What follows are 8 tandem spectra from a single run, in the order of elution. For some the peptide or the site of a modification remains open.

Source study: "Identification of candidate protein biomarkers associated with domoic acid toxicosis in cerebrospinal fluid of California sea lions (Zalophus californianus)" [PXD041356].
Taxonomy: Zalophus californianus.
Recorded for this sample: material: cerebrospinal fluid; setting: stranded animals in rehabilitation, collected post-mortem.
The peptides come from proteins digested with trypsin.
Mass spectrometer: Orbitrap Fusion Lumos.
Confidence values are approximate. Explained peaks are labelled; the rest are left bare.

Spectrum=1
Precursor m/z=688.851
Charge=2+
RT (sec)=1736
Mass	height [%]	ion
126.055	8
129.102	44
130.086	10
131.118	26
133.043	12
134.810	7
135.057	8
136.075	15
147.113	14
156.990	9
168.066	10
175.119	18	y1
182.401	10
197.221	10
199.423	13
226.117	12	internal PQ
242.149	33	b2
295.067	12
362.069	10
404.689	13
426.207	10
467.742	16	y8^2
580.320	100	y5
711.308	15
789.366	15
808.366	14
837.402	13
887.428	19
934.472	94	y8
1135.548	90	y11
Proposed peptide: LQGGSPQEPPNPR
Match probability: 80%

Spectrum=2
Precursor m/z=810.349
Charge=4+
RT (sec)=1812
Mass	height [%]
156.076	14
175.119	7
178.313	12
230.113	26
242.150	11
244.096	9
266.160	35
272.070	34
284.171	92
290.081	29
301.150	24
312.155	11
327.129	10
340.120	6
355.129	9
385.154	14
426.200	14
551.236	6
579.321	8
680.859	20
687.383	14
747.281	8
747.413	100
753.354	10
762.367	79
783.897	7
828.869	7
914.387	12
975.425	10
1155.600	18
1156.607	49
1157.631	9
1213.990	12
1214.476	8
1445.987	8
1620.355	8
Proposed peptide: no confident match

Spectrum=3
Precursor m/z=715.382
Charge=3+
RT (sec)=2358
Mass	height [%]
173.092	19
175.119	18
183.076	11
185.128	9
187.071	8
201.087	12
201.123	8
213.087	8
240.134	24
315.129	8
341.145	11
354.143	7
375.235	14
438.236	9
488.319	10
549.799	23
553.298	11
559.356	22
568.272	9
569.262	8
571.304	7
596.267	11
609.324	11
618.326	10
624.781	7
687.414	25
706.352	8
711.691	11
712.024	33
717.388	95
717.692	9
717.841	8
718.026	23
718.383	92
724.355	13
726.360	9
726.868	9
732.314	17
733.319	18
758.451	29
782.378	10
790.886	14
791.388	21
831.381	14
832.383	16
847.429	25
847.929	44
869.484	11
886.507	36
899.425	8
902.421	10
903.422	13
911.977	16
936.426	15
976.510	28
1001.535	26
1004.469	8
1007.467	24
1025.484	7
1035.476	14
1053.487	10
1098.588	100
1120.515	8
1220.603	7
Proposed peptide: none found

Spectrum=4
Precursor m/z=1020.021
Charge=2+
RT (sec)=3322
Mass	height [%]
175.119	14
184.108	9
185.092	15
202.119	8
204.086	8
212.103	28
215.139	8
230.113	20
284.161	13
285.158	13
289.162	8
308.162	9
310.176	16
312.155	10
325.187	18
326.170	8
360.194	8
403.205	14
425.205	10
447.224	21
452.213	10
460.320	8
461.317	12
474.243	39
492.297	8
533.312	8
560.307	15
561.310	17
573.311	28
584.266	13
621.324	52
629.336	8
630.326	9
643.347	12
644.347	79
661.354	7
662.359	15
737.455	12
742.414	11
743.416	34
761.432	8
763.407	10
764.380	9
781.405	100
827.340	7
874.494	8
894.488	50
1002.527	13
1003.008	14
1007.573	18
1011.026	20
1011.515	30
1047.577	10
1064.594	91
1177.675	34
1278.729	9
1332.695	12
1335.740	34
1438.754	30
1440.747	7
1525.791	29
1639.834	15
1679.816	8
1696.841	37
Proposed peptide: unidentified

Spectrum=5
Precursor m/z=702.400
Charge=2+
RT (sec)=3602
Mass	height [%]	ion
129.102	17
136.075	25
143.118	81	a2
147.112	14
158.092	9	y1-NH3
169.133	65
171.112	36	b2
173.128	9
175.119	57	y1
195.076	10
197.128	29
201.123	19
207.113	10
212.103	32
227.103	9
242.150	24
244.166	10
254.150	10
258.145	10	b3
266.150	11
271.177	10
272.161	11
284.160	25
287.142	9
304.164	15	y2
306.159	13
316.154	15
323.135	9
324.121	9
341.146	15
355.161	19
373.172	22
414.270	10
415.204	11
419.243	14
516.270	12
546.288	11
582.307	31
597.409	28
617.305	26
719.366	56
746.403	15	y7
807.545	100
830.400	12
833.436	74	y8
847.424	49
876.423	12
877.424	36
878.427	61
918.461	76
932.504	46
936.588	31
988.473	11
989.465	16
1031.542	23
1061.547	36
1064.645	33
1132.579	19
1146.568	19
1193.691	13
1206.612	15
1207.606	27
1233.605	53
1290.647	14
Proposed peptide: AVSSLLSLGKGSER
Match probability: 45%
Further peaks fit a co-eluting peptide: GISDLAQHYLMR, charge 2, m/z 702.36; its peaks: y2 306.16; b4 373.17; y3 419.24; y4 582.31; y5 719.37; y6 847.42; y7 918.46; y8 1031.54; y9 1146.57; y10 1233.61

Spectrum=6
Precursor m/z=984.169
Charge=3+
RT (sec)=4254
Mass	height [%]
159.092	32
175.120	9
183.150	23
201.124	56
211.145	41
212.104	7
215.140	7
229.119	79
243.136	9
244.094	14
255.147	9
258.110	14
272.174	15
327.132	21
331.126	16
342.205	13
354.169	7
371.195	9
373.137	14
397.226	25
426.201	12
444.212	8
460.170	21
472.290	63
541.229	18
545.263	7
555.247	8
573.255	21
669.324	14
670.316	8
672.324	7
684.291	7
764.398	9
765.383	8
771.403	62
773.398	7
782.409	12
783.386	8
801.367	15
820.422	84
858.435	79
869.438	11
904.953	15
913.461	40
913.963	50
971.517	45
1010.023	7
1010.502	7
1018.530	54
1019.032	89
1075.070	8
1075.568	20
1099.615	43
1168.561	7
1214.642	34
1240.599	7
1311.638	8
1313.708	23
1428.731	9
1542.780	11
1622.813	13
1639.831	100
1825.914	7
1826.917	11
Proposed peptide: unidentified

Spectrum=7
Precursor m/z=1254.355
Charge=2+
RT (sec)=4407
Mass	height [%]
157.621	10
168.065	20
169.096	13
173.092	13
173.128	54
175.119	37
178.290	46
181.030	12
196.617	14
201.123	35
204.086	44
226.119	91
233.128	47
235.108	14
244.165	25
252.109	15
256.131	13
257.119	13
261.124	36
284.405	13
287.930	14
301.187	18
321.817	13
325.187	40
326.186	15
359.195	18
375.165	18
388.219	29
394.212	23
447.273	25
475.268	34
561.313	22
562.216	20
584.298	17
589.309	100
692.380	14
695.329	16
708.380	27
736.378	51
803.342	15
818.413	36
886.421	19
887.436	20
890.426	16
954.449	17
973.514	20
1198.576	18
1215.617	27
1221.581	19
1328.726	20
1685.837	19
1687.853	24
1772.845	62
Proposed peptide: not identified

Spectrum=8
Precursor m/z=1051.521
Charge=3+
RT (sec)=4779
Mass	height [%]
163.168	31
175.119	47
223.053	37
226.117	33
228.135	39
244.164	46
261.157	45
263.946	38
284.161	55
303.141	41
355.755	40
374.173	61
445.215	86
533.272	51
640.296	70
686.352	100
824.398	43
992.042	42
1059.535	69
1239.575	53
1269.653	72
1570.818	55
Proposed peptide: no peptide assigned